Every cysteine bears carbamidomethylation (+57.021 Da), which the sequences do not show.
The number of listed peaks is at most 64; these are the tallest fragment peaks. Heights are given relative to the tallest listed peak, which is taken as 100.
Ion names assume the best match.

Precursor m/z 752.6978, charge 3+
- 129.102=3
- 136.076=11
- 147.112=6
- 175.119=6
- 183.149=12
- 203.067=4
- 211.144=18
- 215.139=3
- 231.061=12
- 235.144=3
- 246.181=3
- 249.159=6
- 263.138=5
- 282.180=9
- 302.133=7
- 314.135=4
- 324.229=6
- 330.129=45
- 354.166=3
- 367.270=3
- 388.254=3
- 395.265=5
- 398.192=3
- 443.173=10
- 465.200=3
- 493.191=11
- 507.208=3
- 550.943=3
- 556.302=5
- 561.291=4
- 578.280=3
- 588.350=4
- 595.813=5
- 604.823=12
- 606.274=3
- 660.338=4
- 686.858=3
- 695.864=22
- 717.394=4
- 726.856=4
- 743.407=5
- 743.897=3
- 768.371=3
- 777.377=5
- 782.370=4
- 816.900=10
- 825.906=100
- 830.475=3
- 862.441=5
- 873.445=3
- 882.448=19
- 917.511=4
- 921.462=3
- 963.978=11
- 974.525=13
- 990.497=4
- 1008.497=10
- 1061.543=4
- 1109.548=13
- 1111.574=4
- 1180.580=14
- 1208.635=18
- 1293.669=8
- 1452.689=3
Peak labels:
- y1, 175.12
- y5, 588.35
- y6, 717.39
- y7, 830.48
- y8, 917.51
- y9, 974.53
- y10, 1111.57
- y11, 1208.64
- y11²⁺, 604.82
- y13, 1452.69
- y13²⁺, 726.86
- y14²⁺, 777.38
- y15²⁺, 825.91
- y16²⁺, 882.45
- y17²⁺, 963.98
- b2, 231.06
- b3, 330.13
- b4, 493.19
- b5, 606.27
- y11-H2O²⁺, 595.81
- y12-H2O²⁺, 660.34
- y14-H2O²⁺, 768.37
- y15-H2O²⁺, 816.90
- y16-H2O²⁺, 873.45
- a2, 203.07
- a3, 302.13
- a4, 465.20
- a5, 578.28
- internal TL, 215.14
- internal VY-CO, 235.14
- internal VY, 263.14
- internal PTD, 314.14
- Imm-Y, 136.08
Potential peptides: {"DDVYLPTDEPHGSIEATLQR": "99%"}
Mods: none | Intensity explained: 63% | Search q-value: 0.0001 | Organism: Marchantia polymorpha | Observed mass: 2255.072 Da | Stretches of unproven order: D8-E9, A16-Q19
Further peaks fit a co-eluting peptide: LPLATSQEFEAAVK, charge 2, m/z 752.41; its peaks: y1 147.11, b2 211.14, y2 246.18, b3 324.23, y4 388.25, b4 395.27, y8 921.46, y9 1008.50, y10 1109.55, y11 1180.58, y12 1293.67

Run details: The sample was prepared from Marchantia polymorpha. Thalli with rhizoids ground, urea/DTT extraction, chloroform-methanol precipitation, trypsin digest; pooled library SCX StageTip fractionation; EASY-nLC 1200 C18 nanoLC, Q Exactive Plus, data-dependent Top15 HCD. Sample conditions: run type: fraction series; material: thallus with rhizoids; pooled conditions: Tak-1, Tak-2, Mpfer-1, Mpmri-1; extract: strong cation exchange fractionation; fraction: SCX fraction 5. Cleavage enzyme: trypsin. Spectra from Q Exactive Plus, fragmentation method HCD.